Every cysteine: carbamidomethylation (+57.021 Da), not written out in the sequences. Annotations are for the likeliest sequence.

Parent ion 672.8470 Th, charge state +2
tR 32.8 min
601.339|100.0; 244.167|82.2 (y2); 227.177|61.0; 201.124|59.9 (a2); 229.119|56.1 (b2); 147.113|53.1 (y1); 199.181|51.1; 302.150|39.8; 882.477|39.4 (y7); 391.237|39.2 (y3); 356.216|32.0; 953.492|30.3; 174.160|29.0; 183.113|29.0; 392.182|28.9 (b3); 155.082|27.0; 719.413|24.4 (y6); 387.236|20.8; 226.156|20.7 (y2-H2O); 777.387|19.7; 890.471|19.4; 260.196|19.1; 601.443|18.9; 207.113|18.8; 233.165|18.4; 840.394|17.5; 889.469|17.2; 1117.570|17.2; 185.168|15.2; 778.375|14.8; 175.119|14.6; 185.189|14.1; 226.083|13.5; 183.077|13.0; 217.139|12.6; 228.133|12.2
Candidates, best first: {"IDYAYNTLFPK": "99%"}
PTMs: none | Share of listed intensity explained: 37% | Neutral mass: 1343.679 Da | Order not shown by the fragments: I1-D2, N6-L8

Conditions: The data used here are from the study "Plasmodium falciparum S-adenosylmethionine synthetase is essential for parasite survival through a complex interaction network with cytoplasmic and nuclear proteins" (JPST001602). Sample details: organism: Plasmodium falciparum; strain: NF54; extract: streptavidin pull-down of biotinylated proteins; method: nanoLC-MS/MS Orbitrap Exploris 480 DDA positive mode. Cleaved with trypsin. The technique used to fragment the peptides was HCD.